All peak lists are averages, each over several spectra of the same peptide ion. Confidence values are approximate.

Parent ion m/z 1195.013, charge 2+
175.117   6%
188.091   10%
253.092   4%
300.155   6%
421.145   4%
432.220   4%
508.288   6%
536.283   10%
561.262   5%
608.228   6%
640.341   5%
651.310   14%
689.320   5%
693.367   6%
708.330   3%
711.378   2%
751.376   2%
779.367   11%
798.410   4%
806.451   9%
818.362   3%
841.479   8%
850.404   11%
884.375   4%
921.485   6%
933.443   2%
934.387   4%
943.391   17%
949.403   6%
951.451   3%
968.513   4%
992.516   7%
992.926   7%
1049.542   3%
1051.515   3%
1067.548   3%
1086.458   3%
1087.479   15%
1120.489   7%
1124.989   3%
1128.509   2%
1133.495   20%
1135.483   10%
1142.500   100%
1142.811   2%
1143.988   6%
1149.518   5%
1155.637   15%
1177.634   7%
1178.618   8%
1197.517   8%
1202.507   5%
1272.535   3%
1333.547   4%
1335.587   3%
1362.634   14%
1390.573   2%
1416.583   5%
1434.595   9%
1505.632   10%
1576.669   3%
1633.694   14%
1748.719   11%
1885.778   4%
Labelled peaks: b(3) = 300.16, b(5) = 536.28, b(6) = 651.31, b(7) = 708.33, b(8) = 779.37, b(9) = 850.40, b(10) = 951.45, b(12) = 1197.52, b(10)-H2O = 933.44, a(5) = 508.29, a(8) = 751.38
Sequence: IGEVHDGAATMDWMEQEQERG, probability 0.90
Modified residues: none
Calculated mass: 2388.0111 Da
Matched intensity: 15%
Taxon: Escherichia coli
Stretches of unproven order: I1-E3, V4-H5, M11-D12, W13-G21

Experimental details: This sample is of Escherichia coli origin. Ions fragmented via HCD.